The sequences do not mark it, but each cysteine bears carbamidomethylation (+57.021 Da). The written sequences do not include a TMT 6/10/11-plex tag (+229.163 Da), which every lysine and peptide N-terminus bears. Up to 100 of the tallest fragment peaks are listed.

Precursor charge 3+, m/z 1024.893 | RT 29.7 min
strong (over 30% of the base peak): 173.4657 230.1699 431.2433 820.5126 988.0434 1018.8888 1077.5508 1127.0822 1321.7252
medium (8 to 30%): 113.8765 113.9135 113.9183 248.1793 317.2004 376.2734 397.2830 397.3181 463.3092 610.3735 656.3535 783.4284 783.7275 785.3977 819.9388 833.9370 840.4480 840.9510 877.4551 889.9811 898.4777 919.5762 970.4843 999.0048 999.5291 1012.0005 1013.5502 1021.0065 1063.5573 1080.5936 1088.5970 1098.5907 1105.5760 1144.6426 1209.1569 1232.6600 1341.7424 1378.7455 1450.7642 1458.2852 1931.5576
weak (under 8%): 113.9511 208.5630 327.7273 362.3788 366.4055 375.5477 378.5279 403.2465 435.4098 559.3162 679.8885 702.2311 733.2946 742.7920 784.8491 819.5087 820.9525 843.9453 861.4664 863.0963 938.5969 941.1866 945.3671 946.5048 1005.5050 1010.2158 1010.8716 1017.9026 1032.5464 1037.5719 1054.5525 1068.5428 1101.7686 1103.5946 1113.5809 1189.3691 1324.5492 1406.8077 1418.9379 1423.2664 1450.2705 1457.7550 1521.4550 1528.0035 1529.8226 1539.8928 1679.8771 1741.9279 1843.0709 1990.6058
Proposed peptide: no confident match
Observed mass: 3071.657 Da

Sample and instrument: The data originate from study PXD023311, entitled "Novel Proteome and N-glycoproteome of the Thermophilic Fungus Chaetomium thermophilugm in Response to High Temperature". Species of origin: Thermochaetoides thermophila. Recorded for this sample: strain: CGMCC 3.17990; material: mycelium; medium: CCM medium; time: 3 days growth; temperature: 30, 50 and 55 °C mixed in one TMT set; fraction: 13. The proteins underwent trypsin digestion. Measured on Q Exactive Plus (HCD).